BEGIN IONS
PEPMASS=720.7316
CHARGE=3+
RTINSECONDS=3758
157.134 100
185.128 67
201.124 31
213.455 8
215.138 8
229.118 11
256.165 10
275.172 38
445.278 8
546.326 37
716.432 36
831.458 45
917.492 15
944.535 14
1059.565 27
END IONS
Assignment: ALAEHRPAALADLDGITGIGAK (confidence 90%)
Mods: none
Formula: C94H158N28O30
Precursor mass error: +1.4 ppm
Matched intensity: 98%
Residues the ladder does not order: A1-L2, E4-A9, L10-A11, G15-I16, G18-I19, G20-K22
Peak assignments: a2 at 157.134, b2 at 185.128, y2-NH3 at 201.124, int IT at 215.138, int DL at 229.118, b3 at 256.165, y3 at 275.172, y5 at 445.278, y6 at 546.326, y8 at 716.432, y9 at 831.458, b9 at 917.492, y10 at 944.535, y11 at 1059.565

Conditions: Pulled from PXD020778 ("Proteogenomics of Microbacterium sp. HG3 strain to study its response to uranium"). This sample is of Microbacterium sp. origin. Recorded for this sample: strain: HG3. Protein digestion was performed with trypsin. The peptides were measured on Q Exactive HF.